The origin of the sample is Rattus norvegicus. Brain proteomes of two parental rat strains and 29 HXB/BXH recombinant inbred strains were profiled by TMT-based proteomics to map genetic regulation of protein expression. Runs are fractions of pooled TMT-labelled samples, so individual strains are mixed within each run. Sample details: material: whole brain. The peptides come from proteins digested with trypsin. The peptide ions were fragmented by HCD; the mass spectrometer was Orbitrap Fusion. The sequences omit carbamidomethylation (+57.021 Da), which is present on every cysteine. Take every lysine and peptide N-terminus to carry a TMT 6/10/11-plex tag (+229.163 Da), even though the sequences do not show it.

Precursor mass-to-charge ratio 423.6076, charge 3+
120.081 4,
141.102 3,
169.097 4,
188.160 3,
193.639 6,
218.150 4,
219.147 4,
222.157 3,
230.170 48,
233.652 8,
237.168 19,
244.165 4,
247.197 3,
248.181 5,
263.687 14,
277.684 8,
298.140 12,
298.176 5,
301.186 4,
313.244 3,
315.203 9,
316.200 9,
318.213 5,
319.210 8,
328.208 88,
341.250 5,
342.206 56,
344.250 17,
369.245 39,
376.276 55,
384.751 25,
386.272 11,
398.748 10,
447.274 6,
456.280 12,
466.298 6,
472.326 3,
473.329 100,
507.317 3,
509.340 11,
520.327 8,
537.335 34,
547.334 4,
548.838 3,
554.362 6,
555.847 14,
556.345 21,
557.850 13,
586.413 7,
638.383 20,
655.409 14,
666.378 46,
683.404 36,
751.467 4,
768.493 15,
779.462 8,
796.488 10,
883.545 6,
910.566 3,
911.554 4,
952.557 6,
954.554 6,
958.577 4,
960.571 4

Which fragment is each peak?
{"y1 +K": 376.276, "y2 +P": 473.329, "y2++": 237.168, "y3 +L": 586.413, "y6 +PAE": 883.545, "b1 +R": 386.272, "b1++": 193.639, "b3 +PA": 554.362, "b3++": 277.684, "b4 +E": 683.404, "b4++": 342.206, "b5 +L": 796.488, "b5++": 398.748, "b6++ +P": 447.274, "b2-NH3": 466.298, "b2-NH3++": 233.652, "b3-NH3": 537.335, "b4-NH3": 666.378, "b5-NH3": 779.462, "a4": 655.409, "a5": 768.493, "int PA-CO": 141.102, "int PA": 169.097, "int PAE": 298.140, "tag ion": 230.170}

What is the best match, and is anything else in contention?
{"RPAELPK": "near certain, 99%"}

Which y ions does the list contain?
y1, y2, y3 and y6.

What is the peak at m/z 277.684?
Ion b3++ is the peak at m/z 277.684: the first 3 residues (RPA), charge 2+.